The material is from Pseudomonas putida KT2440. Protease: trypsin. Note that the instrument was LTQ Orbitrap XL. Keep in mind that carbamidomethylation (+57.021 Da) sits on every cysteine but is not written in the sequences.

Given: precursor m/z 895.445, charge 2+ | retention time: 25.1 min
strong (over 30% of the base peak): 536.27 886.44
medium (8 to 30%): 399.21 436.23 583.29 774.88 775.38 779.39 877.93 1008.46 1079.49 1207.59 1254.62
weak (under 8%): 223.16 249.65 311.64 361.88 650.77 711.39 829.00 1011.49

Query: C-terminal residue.
R = arginine.

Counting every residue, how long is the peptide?
15 residues long.

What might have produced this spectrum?
LQGHFKANDKDHHSR
Posterior probability: 99%

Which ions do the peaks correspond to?
y3 399.21; b4 436.23; y4 536.27; b5 583.29; b6 711.39; y13(2+) 774.88; y13(2+) iso1 775.38; y6 779.39; p-18(2+) 886.44; y8 1008.46; b9 1011.49; y9 1079.49; y10 1207.59; b11 1254.62

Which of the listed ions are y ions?
y3, y4, y6, y8, y9, y10 and y13.

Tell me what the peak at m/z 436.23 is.
m/z: 436.23 | Ion: b4 | Description: the first 4 residues (LQGH), charge 1+